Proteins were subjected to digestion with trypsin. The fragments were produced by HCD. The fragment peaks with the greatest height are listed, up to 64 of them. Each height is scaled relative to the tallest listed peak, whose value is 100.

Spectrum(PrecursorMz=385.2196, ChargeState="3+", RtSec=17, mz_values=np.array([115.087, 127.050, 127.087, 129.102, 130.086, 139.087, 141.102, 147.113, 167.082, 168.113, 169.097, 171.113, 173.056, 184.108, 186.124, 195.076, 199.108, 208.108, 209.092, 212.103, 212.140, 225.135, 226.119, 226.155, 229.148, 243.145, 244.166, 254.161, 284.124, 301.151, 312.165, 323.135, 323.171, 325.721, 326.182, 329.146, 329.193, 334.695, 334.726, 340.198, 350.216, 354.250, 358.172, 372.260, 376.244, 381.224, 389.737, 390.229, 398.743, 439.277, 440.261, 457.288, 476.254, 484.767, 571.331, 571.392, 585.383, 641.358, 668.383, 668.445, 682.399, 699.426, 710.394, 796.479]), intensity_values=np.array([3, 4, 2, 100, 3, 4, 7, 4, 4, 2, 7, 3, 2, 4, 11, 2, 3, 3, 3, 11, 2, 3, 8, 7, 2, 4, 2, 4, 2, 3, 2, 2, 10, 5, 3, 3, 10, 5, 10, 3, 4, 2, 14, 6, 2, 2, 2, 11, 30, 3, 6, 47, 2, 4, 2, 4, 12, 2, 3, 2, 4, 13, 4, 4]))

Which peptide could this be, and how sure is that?
* GKGDPNKPRGK (confidence 99%)

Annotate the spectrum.
129.102 y1-H2O, 130.086 y1-NH3, 147.113 y1, 168.113 b2-H2O, 169.097 b2-NH3, 173.056 internal-GD, 184.108 internal-PN-CO, 186.124 b2, 212.103 internal-PN, 225.135 b3-H2O, 226.119 b3-NH3, 226.155 internal-KP, 229.148 y4²⁺, 243.145 b3, 254.161 internal-PR, 301.151 internal-KGD, 340.198 internal-PNK, 350.216 y6²⁺, 358.172 b4, 390.229 y7-NH3²⁺, 398.743 y7²⁺, 439.277 y4-H2O, 440.261 y4-NH3, 457.288 y4, 476.254 y9-NH3²⁺, 484.767 y9²⁺, 585.383 y5, 682.399 y6-NH3, 699.426 y6, 796.479 y7

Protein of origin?
High mobility group protein B2 (Hmgb2, P30681), residues 2 to 12.

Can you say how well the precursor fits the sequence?
By calculation the m/z is 385.2194, which means an error of +0.5 ppm.

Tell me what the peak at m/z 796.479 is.
m/z 796.479 is assigned as y7, that is, the last 7 residues (PNKPRGK), charge 1+.

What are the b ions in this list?
b2, b3 and b4.